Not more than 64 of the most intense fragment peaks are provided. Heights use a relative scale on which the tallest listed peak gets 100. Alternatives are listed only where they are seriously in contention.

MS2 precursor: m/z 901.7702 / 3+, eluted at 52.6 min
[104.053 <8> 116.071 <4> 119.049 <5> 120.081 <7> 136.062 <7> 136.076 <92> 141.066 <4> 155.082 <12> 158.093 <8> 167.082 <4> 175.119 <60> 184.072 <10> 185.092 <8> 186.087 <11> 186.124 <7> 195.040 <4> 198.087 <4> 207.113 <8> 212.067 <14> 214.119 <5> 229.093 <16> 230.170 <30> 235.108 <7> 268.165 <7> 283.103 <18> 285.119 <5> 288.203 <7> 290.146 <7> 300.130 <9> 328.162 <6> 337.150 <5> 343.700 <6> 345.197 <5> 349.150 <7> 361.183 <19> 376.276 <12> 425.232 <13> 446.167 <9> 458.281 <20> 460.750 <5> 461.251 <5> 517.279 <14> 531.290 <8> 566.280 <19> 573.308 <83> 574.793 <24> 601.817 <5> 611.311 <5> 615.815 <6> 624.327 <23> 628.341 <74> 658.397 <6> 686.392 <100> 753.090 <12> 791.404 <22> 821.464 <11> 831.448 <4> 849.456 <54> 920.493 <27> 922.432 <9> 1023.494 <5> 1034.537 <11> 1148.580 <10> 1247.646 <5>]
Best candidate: (tmt)-K(succ)DLYANNVMSGGTTMYPGIADR
Assignment confidence: probable
Mods: a TMT 6/10/11-plex tag on the N-terminus and succinylation on K1; Precursor error: +0.2 ppm; Backbone bonds with an ion: 15 of 21; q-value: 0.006; Precursor neutral mass: 2702.289 Da; Residues whose order the peaks leave open: M9-T13, T14-M15, G18-I19
Assigned peaks: b3 = 686.392; Imm-Y = 136.076; b2 = 573.308; y6 = 628.341; y1 = 175.119; b4 = 849.456; cleaved tag = 230.170; b5 = 920.493; b7^2 = 574.793; b8^2 = 624.327; y7 = 791.404; b1 = 458.281; y3 = 361.183; b7-17^2 = 566.280; int. NN = 229.093; b4^2 = 425.232; int. PG = 155.082; int. AN = 186.087; a4 = 821.464; b6 = 1034.537; b7 = 1148.580; int. ANN = 300.130; y1-17 = 158.093; y5 = 531.290; Imm-M = 104.053; int. YA-28 = 207.113; y2 = 290.146; int. YA = 235.108; int. NV-28 = 186.124; int. PGI = 268.165; int. YAN = 349.150; b3^2 = 343.700; int. NNV = 328.162; a3 = 658.397; b8-17^2 = 615.815; y9 = 1023.494; b5^2 isotope = 461.251; b5^2 = 460.750; b8 = 1247.646; int. NV = 214.119; y6-17 = 611.311; b4-18 = 831.448

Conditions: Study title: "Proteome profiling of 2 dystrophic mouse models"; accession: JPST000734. organism=Mus musculus. Recorded for this sample: strain: C57BL/6 background; material: tibialis anterior muscle; health: mixed: healthy and Duchenne muscular dystrophy models; time: 80 weeks of age; multiplexed genotypes: wild type, mdx, mdx52 (3 mice each); fraction: IEF fraction 16. The proteins were cleaved with trypsin. Fragment spectra were generated by HCD and measured on Q Exactive.